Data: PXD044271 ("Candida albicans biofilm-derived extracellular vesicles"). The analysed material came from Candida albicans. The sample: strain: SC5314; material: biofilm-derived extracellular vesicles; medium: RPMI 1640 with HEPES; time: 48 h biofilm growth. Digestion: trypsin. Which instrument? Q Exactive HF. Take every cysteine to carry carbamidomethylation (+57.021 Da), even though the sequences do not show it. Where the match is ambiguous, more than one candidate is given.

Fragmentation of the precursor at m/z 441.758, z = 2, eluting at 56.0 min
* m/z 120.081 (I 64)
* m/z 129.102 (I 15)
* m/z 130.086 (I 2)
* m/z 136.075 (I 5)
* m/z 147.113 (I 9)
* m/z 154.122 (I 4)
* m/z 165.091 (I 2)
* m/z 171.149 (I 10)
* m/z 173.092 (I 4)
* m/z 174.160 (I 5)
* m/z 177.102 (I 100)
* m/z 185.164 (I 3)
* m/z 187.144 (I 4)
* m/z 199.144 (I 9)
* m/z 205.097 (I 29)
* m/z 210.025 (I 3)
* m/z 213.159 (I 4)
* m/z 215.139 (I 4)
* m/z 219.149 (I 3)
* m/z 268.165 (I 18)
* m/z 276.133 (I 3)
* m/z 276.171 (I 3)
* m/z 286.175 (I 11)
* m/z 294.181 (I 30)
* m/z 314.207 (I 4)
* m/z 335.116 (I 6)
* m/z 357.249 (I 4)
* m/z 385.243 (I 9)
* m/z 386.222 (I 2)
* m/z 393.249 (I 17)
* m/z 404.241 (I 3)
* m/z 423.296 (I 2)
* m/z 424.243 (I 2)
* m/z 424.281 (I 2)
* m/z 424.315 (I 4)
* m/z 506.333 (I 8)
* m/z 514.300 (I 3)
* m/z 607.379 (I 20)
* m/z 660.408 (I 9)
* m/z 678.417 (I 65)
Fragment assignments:
147.113,y1 +K
294.181,y2 +F
393.249,y3 +V
506.333,y4 +I
607.379,y5 +T
678.417,y6 +A
205.097,b2 +GF
276.133,b3 +A
129.102,y1-H2O
130.086,y1-NH3
276.171,y2-H2O
660.408,y6-H2O
404.241,y7-H2O++
177.102,a2
173.092,AT internal
185.164,IV-CO internal
187.144,TI-CO internal
213.159,IV internal
215.139,TI internal
268.165,ATI-H2O internal
286.175,ATI internal
314.207,TIV internal
385.243,ATIV internal
120.081,immonium F
Candidates:
1. GFATIVFK (99%)
PTMs: none | Molecular formula: C44H67N9O10 | Calculated mass: 881.5011 Da | Bond coverage: 6 of 7 | Protein match: RNA-binding protein (CAALFM_C304590WA, A0A1D8PK11) | Residues: 116-123 | Protein's organism: Candida albicans | Neutral mass: 881.501 Da | Order taken from the database: G1-F2